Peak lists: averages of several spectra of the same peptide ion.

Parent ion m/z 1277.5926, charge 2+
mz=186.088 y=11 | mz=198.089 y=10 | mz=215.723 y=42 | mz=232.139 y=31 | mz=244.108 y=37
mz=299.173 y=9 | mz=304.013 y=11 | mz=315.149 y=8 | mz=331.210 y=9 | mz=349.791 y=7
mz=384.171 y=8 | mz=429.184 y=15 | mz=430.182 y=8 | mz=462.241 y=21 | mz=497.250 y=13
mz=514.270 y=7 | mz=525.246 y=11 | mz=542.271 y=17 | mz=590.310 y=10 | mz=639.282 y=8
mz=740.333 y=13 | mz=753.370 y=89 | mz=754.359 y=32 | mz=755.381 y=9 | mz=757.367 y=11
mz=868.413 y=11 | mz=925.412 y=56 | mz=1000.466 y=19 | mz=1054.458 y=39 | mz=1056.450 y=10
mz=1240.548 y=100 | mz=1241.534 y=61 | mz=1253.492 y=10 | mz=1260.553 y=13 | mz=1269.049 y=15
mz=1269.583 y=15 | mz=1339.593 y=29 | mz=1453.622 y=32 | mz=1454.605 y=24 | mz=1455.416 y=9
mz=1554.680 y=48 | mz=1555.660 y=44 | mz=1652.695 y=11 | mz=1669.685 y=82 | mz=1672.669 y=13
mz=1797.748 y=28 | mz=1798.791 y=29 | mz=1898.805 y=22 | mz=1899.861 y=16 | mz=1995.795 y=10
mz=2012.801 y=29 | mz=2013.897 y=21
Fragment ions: 232.139 -> y2, 331.210 -> y3, 462.241 -> y4, 590.310 -> y5, 753.370 -> y6, 868.413 -> y7, 925.412 -> y8, 1054.458 -> y9, 1240.548 -> y10, 1339.593 -> y11, 1453.622 -> y12, 1554.680 -> y13, 1669.685 -> y14, 1797.748 -> y15, 1898.805 -> y16, 244.108 -> b2, 315.149 -> b3, 429.184 -> b4, 542.271 -> b5, 757.367 -> b7, 1000.466 -> b9, 1652.695 -> y14-NH3, 1995.795 -> y17-NH3, 525.246 -> b5-NH3, 639.282 -> b6-NH3, 740.333 -> b7-NH3, 514.270 -> a5, 1269.049 -> p-NH3^2, 186.088 -> internal AN, 299.173 -> internal ANL, 430.182 -> b4 iso1, 1241.534 -> y10 iso1, 1454.605 -> y12 iso1, 1555.660 -> y13 iso1
Sequence: GWANLNTKDTNVWEGDYQMVGR
Match confidence: confident, 99%
Mods: none; Elemental formula: C111H164N32O36S; Bond coverage: 19 of 21; Source protein: LPS-assembly protein LptD (lptD, P31554); Location: 124-145; Protein's organism: Escherichia coli

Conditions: Organism: Escherichia coli. MS2 fragmentation method: HCD.